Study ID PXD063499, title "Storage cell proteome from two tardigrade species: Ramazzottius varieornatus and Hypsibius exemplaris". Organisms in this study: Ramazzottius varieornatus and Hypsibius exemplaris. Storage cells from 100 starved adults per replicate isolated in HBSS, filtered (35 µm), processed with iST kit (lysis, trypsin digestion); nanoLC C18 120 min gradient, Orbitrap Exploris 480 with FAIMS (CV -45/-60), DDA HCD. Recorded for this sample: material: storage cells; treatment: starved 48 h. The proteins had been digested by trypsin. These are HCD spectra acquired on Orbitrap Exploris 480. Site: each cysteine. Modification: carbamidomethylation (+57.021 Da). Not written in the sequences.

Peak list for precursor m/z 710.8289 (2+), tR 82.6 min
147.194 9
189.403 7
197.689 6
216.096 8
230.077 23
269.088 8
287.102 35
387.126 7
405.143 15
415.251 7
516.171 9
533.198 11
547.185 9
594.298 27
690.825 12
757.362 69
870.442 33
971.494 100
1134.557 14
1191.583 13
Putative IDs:
- DNGYTIYSFQGR (prob. 0.98)
Monoisotopic mass: 1419.6419 Da
Explained intensity: 71%
Backbone bonds with an ion: 6 of 11
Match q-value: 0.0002
Peak annotations: 230.077 = b2; 269.088 = b3-H2O; 533.198 = b5-H2O; 594.298 = y5; 757.362 = y6; 870.442 = y7; 971.494 = y8; 1134.557 = y9; 1191.583 = y10